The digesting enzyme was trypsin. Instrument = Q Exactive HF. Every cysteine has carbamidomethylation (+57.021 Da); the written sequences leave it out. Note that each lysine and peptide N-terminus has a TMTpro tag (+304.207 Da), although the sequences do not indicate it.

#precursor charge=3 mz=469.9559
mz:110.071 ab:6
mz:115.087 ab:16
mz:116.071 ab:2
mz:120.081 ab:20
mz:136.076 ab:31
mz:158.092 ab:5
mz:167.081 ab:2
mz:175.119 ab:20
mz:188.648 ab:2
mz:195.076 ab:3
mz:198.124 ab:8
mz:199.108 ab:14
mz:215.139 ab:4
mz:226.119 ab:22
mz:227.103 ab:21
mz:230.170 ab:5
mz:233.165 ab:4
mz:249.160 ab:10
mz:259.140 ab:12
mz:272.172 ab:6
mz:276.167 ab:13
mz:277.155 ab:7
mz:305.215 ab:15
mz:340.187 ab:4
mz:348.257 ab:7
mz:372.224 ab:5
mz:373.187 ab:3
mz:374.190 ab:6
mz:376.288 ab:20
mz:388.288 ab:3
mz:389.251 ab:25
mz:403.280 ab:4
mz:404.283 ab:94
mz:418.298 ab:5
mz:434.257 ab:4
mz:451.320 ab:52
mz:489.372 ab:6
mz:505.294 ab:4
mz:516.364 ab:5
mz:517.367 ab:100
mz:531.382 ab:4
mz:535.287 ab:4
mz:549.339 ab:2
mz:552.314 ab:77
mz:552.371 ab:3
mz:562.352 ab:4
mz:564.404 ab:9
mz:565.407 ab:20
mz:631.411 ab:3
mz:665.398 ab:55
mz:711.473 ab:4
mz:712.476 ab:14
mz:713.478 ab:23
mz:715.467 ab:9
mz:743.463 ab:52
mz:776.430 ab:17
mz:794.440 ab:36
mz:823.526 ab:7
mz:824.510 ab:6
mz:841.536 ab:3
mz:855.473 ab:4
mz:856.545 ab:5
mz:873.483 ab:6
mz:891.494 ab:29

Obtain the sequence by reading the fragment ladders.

The precursor sits at m/z 469.9559 with charge 3+, so the neutral mass is 1406.846 Da.

y series (read from the C-terminus; start 19.018, water plus a proton):
y1 175.119: +156.101 = R
y2 276.167: +101.048 = T
y3 389.251: +113.084 = L/I
y4 552.314: +163.063 = Y
y5 665.398: +113.084 = L/I
y6 794.440: +129.042 = E
y7 891.494: +97.054 = P
Last y ion to MH+: 516.36 = possibly L/I + V, after taking off the terminal +304.21 (order not shown)

b series, read from the N-terminus, beginning at a proton (1.007):
b1 404.283: +403.276 = V with the terminal +304.21
b2 517.367: +113.084 = L/I
b4 743.463: +226.096 = possibly E + P (order not shown)
b5 856.545: +113.082 = L/I

So the match is VLPEIYLTR, and its mass works out to 1406.846 Da. The ladders do not distinguish L from I.

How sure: 0.99
Marked peaks: 136.076 Imm-Y | 158.092 y1-NH3 | 175.119 y1 | 199.108 int PE-CO | 215.139 int LT | 227.103 int PE | 249.160 int IY-CO | 259.140 y2-NH3 | 276.167 y2 | 277.155 int IY | 305.215 cleaved tag | 340.187 int LPE | 372.224 y3-NH3 | 376.288 a1 | 389.251 y3 | 404.283 b1 | 489.372 a2 | 517.367 b2 | 535.287 y4-NH3 | 552.314 y4 | 665.398 y5 | 715.467 a4 | 743.463 b4 | 776.430 y6-H2O | 794.440 y6 | 856.545 b5 | 873.483 y7-H2O | 891.494 y7